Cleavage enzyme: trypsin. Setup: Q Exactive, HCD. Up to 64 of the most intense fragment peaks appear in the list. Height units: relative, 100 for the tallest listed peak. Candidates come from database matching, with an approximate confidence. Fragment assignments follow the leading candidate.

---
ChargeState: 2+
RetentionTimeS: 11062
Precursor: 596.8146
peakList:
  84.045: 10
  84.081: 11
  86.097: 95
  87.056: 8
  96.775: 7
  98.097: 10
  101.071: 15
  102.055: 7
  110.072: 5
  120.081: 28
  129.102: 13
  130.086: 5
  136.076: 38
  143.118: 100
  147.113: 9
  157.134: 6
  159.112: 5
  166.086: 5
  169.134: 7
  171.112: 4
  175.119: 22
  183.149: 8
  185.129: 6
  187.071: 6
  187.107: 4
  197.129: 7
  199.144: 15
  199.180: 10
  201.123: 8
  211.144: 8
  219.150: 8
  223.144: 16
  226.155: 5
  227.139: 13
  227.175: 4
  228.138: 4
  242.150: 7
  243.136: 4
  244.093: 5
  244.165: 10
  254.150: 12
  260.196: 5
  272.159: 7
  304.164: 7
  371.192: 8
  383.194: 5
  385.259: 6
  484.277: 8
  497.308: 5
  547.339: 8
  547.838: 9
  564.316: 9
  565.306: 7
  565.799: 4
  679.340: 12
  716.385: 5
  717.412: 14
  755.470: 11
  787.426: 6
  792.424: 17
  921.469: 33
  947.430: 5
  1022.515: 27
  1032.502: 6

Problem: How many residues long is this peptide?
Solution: Length: 9 residues.

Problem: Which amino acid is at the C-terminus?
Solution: Arginine (R).

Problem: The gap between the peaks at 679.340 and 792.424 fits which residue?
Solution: Difference 113.084, in line with leucine or isoleucine (L/I) (residue mass 113.084).

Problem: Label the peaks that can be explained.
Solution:
| m/z | ion |
|---|---|
| 175.119 | y1 |
| 564.316 | y4 |
| 679.340 | y5 |
| 792.424 | y6 |
| 921.469 | y7 |
| 1022.515 | y8 |
| 171.112 | b1 |
| 272.159 | b2 |
| 254.150 | b2-H2O |
| 383.194 | b3-H2O |
| 143.118 | a1 |
| 244.165 | a2 |
| 243.136 | int(EL) |
| 84.045 | Imm-E-H2O |
| 86.097 | Imm-L/I |
| 102.055 | Imm-E |
| 120.081 | Imm-F |

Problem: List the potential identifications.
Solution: {"[Carbamidomethyl]-LTELDELFR": "85%"}

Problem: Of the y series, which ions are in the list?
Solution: y1, y4, y5, y6, y7 and y8.